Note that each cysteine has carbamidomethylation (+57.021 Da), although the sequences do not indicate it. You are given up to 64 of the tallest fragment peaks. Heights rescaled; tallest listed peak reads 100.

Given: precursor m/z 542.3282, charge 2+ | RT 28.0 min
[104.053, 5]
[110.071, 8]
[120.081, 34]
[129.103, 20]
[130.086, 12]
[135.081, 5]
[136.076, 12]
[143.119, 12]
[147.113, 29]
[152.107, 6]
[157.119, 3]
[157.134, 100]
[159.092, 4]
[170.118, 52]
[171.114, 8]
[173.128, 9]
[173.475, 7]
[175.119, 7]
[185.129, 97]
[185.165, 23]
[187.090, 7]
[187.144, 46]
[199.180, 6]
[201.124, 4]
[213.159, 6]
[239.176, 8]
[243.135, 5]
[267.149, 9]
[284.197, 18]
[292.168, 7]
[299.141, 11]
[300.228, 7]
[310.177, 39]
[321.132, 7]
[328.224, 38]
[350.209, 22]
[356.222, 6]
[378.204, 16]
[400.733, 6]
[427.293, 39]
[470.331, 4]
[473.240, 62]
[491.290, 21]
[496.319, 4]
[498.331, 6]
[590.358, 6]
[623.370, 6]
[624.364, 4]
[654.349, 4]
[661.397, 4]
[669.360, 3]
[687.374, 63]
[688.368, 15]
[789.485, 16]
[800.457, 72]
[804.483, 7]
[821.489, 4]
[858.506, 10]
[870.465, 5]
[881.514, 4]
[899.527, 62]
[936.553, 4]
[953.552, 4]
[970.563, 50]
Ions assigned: 147.11: y1 +K, 310.18: y2 +Y, 473.24: y3 +Y, 687.37: y4 +K[+86.0368], 800.46: y5 +L, 400.73: y5^2+, 899.53: y6 +V, 970.56: y7 +A, 185.13: b2 +LA, 284.20: b3 +V, 129.10: y1-18, 130.09: y1-17, 292.17: y2-18, 669.36: y4-18, 157.13: a2, 143.12: internal AV-28, 171.11: internal AV, 185.17: internal VL-28, 213.16: internal VL, 300.23: internal LK[+86.0368]-28, 328.22: internal LK[+86.0368], 350.21: internal K[+86.0368]Y-28, 378.20: internal K[+86.0368]Y, 427.29: internal VLK[+86.0368], 491.29: internal LK[+86.0368]Y, 498.33: internal AVLK[+86.0368], 590.36: internal VLK[+86.0368]Y, 654.35: internal LK[+86.0368]YY, 136.08: Imm-Y
Rank 1: LAVLK[+86.0368]YYK (very likely, 90%)
Formula: C54H86N10O13
Calculated mass: 1082.6376 Da
Error: +3.9 ppm
Explained intensity: 72%
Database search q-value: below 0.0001
Observed mass: 1082.642 Da
Residues whose order the peaks leave open: none

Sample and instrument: This one is from Mus musculus. Digestion protease: trypsin. MS instrument: Q Exactive Plus | fragmentation: HCD.